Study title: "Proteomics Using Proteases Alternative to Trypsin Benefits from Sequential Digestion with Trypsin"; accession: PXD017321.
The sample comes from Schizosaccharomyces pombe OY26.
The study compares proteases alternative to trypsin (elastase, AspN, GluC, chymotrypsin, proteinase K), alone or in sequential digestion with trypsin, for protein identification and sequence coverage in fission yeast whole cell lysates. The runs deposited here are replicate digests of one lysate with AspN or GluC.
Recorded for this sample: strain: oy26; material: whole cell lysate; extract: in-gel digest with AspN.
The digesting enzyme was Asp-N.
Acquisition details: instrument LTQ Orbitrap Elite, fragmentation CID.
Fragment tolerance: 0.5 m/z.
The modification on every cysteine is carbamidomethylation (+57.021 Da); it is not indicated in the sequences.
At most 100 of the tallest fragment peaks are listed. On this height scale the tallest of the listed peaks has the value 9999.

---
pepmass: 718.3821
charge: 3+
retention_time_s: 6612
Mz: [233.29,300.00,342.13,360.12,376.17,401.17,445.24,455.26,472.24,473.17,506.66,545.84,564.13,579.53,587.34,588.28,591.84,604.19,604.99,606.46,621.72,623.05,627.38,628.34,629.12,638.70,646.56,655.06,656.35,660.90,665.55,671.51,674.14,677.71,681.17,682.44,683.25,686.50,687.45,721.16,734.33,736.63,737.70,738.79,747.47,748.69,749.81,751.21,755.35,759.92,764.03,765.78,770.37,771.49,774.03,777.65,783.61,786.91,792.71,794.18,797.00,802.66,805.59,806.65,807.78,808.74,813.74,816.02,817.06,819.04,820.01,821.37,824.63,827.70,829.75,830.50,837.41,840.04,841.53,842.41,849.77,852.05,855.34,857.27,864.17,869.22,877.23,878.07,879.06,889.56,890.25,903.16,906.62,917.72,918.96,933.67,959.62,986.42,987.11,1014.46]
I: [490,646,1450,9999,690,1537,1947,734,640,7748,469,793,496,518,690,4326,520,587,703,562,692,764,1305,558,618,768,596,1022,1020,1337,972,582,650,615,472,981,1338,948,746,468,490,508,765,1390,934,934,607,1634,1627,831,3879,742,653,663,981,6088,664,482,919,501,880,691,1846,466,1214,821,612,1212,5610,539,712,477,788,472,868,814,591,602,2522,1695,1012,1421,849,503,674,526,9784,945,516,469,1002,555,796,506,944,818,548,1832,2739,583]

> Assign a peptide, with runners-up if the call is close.
#1 [+42.0106]-MNIAQPVSSEIKSVKFGIY: near certain, 99%

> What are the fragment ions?
m/z 627.38: y5
m/z 777.65: y14++
m/z 841.53: y15++ +Q
m/z 877.23: y16++ +A
m/z 933.67: y17++ +I
m/z 660.90: y18+++ +N
m/z 401.17: b3 +[+42.0106]-MNI
m/z 472.24: b4 +A
m/z 764.03: b14++
m/z 986.42: b18++
m/z 628.34: y5 isotope

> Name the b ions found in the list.
b3, b4, b14 and b18.

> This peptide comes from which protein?
DNA-directed RNA polymerase I subunit rpa1 (rpa1, P15398), residues 1 to 19.

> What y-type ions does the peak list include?
y5, y14, y15, y16, y17 and y18.

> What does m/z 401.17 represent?
The peak at m/z 401.17 belongs to b3, i.e. the first 3 residues (MNI), charge 1+.